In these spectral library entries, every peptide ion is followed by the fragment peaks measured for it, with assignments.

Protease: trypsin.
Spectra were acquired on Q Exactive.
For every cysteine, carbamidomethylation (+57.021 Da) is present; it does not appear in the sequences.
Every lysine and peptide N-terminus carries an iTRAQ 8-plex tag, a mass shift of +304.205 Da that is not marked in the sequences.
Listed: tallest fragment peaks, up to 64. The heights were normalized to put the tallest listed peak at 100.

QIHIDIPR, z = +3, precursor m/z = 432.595
101.071	2	imm(Q)
110.071	100	imm(H)
112.087	2	imm(R-NH3)
136.075	30	?
139.086	2	?
140.081	2	?
141.092	3	?
141.102	6	?
143.100	8	?
145.100	2	?
145.109	6	?
147.107	9	?
149.116	3	?
153.108	18	?
157.097	2	?
158.081	2	?
158.092	4	y1-NH3
159.092	2	?
159.104	2	?
161.105	11	?
165.117	2	?
166.101	7	?
174.131	2	?
175.118	18	y1
201.124	1	?
201.183	12	?
203.183	3	?
205.189	2	?
219.193	10	?
221.194	2	?
223.155	8	int. IH-CO
251.150	2	int. IH
255.145	20	y2-NH3
272.171	10	y2
288.202	5	?
305.209	9	cleaved tag
322.235	2	?
323.217	2	?
328.211	6	?
342.210	5	b3++
366.176	2	int. HID
375.714	6	y6++
385.254	31	y3
390.297	2	?
405.268	2	a1
417.244	2	?
418.294	17	?
451.318	10	?
456.262	5	b5++
500.279	13	y4
518.358	5	a2
546.352	15	b2
551.699	2	?
581.357	7	?
613.364	16	y5
695.316	2	?
750.417	6	y6
751.432	2	?
Est. probability: 0.95

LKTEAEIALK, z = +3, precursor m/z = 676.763
102.055	4	imm(E)
110.071	9	?
129.102	4	?
139.086	20	?
141.093	15	?
141.102	8	?
143.100	36	?
145.099	13	?
145.110	26	?
147.109	29	?
149.116	18	?
157.097	9	?
159.104	9	?
161.110	17	?
163.111	7	?
165.117	8	?
166.101	10	?
183.149	7	?
188.110	7	?
188.152	6	?
201.183	100	?
203.183	36	?
205.190	37	?
219.193	62	?
221.194	22	?
223.201	19	?
305.209	30	cleaved tag
374.230	19	?
390.299	4	a1
392.239	34	?
418.292	24	b1
425.797	10	b2++
451.313	60	y1
476.321	4	b3++
477.330	8	?
487.315	10	?
505.323	21	?
522.349	9	?
526.842	8	?
540.341	3	?
540.844	25	b4++
564.398	21	y2
576.359	13	b5++
626.885	14	?
635.435	22	y3
640.380	9	?
640.883	49	b6++
683.427	8	?
697.423	19	b7++
716.461	7	?
732.938	20	b8++
748.518	9	y4
789.989	4	?
845.567	15	?
846.573	31	?
862.538	22	?
905.543	4	?
933.578	4	?
941.078	4	?
948.591	11	y6
976.551	4	?
1046.691	20	?
1419.849	4	?
1420.849	4	?
Est. probability: 0.99

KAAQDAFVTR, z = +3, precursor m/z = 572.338
141.093	9	?
143.101	46	?
145.100	15	?
145.110	16	?
147.109	17	?
149.116	11	?
158.093	13	y1-NH3
161.110	13	?
163.111	9	?
165.118	10	?
175.119	87	y1
201.183	100	?
203.182	25	?
205.189	10	?
219.192	45	?
259.140	27	y2-NH3
276.167	14	y2
305.210	11	cleaved tag
358.208	9	y3-NH3
368.756	10	?
369.257	83	b1++
375.228	10	y3
404.275	11	?
404.775	30	b2++
426.294	11	?
440.294	16	b3++
504.324	8	b4++
561.837	51	b5++
593.337	89	y5
597.354	35	b6++
670.884	14	b7++
671.392	17	?
705.902	54	?
708.362	16	y6
738.430	13	?
748.906	28	?
776.949	11	?
786.454	11	?
836.421	12	y7
907.472	17	y8
908.461	17	?
978.504	62	y9
1022.272	10	?
1106.586	28	?
1192.609	14	?
1410.776	12	?
Est. probability: 0.99

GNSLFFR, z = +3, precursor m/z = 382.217
103.054	9	?
110.071	3	?
111.055	3	?
112.087	8	imm(R-NH3)
124.039	5	?
129.065	3	?
130.097	3	?
136.075	3	?
139.086	7	?
141.093	7	?
141.102	3	?
143.101	10	?
145.099	3	?
145.109	7	?
147.108	9	?
149.116	6	?
152.608	3	?
153.107	99	?
156.077	11	?
157.061	6	?
158.081	4	?
158.092	22	y1-NH3
159.092	13	?
161.110	5	?
163.097	6	?
166.101	18	?
167.045	18	?
173.128	18	int. SL-CO
175.119	84	y1
188.149	3	?
190.097	19	?
201.123	3	int. SL
201.183	16	?
203.183	7	?
205.190	7	?
219.192	11	?
223.200	3	?
232.192	6	?
244.108	6	?
261.160	3	int. LF
267.148	30	int. FF-CO
273.150	10	?
278.214	8	?
295.143	6	int. FF
305.159	27	y2-NH3
305.209	7	cleaved tag
322.186	40	y2
362.229	64	b1
373.252	5	?
379.254	17	?
434.217	9	?
448.277	10	a2
452.226	10	y3-NH3
469.254	100	y3
476.271	52	b2
535.307	17	a3
545.293	21	b3-H2O
546.289	6	?
559.331	3	?
563.303	22	b3
582.339	14	y4
616.355	8	?
631.360	6	?
669.370	9	y5
Est. probability: 0.99

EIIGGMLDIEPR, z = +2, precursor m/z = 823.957
101.071	6	?
104.053	5	imm(M)
110.071	14	?
112.087	5	imm(R-NH3)
129.102	4	?
136.075	14	?
139.086	4	?
141.102	14	?
143.101	17	?
145.110	10	?
147.108	16	?
149.116	6	?
157.097	5	?
158.081	3	?
158.091	8	y1-NH3
161.111	3	?
162.094	5	?
163.111	4	?
165.118	4	?
166.101	17	?
169.097	4	?
169.134	5	?
173.129	4	?
175.119	35	y1
183.149	6	?
188.110	4	?
201.124	4	?
201.183	35	?
202.182	4	?
203.183	5	?
205.190	4	?
211.143	3	?
219.192	24	?
221.193	3	?
223.202	4	?
226.118	6	?
255.085	6	?
255.144	20	y2-NH3
259.092	6	?
261.100	32	?
272.171	100	y2
305.210	6	cleaved tag
329.146	5	?
406.257	4	a1
434.251	75	b1
451.316	24	?
461.327	17	?
471.242	4	int. LDIE
514.297	44	y4
547.333	20	b2
660.411	7	b3
700.309	4	?
774.458	5	b5
905.495	11	b6
987.485	15	y9
1100.569	16	y10
1101.591	11	?
1133.611	14	b8
1213.642	17	y11
1342.699	30	?
1429.692	6	?
1504.776	7	?
Est. probability: 0.99